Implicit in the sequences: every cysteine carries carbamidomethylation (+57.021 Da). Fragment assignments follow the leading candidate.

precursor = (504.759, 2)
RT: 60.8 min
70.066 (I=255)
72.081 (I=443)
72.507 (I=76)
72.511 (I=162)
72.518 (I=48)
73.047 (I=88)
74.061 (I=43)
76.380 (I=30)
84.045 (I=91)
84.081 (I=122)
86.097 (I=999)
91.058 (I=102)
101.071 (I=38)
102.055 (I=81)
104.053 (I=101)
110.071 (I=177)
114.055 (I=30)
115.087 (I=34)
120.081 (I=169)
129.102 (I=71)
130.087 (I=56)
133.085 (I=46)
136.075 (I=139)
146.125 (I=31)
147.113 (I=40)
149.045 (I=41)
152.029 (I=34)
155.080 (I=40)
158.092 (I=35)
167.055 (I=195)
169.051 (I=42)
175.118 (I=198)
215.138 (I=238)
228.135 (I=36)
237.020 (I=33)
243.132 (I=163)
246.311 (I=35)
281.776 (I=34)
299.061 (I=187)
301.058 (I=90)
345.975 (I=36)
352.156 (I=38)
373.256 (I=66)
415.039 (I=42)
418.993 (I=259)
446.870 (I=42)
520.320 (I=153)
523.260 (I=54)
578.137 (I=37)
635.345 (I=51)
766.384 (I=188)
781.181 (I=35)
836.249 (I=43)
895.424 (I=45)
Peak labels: Imm-V at 72.081, Imm-E-H2O at 84.045, Imm-L/I at 86.097, Imm-E at 102.055, Imm-M at 104.053, Imm-F at 120.081, y1-NH3 at 158.092, y1 at 175.118, a2 at 215.138, b2 at 243.132, y3 at 373.256, y4 at 520.320, y5 at 635.345, y6 at 766.384, y7 at 895.424
ID: LEMDFVVR
Estimated confidence: 99%
Chemical formula: C45H73N11O13S
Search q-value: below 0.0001
Taxon: Nitrospira moscoviensis
Neutral mass: 1007.503 Da

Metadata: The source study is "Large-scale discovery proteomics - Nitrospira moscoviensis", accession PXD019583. Sample species: Nitrospira moscoviensis. Sample conditions: run type: fraction series; strain: M-1; genome: NZ_CP011801.1; material: cells; medium: NOB mineral salts medium with nitrite; setting: membrane bioreactor, steady state; extract: soluble protein fraction, high pH reversed-phase fractionated; fraction: high pH fraction 8. Enzymatic digestion was performed using trypsin. MS/MS acquired on Q Exactive.